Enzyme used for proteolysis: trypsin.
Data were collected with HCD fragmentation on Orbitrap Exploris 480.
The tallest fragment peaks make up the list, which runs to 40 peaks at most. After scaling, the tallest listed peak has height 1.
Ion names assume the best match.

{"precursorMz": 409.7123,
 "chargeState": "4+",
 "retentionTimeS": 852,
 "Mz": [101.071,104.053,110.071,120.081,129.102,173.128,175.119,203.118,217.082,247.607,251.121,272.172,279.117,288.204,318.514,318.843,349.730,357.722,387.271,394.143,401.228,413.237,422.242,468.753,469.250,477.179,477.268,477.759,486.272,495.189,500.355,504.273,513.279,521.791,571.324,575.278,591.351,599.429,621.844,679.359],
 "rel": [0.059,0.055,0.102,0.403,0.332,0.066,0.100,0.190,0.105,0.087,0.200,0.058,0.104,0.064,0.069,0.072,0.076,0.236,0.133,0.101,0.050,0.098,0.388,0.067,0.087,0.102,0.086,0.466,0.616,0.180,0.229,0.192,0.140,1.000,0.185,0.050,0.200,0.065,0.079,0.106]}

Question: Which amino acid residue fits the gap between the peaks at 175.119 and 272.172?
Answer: Delta = 97.053; match: proline (P) (residue mass 97.053).

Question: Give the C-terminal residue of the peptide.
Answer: Arginine (R)

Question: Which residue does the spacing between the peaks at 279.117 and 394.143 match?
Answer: Gap: 115.026 | Match: aspartate (D) | Residue mass: 115.027

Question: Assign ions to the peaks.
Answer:
101.071: imm Q
104.053: imm M
120.081: imm F
175.119: y(1)
217.082: int. DT
251.121: a(2)
272.172: y(2)
279.117: b(2)
357.722: y(6)++
394.143: b(3)
413.237: y(7)-H2O++
422.242: y(7)++
477.179: b(4)-H2O
477.268: y(8)-H2O++
477.759: y(8)-NH3++
486.272: y(8)++
495.189: b(4)
513.279: y(9)-NH3++
521.791: y(9)++
571.324: y(10)++
621.844: y(11)++
679.359: y(12)++

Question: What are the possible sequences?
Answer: {"FMDTVAQETGKRPR": 0.99}

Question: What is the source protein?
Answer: Pyridoxal phosphate homeostasis protein (Amuc_1763, B2UMM5), residues 106 to 119.

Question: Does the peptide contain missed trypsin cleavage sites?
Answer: 1, on the C-terminal side of K11.

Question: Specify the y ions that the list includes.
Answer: y1, y2, y6, y7, y8, y9, y10, y11 and y12.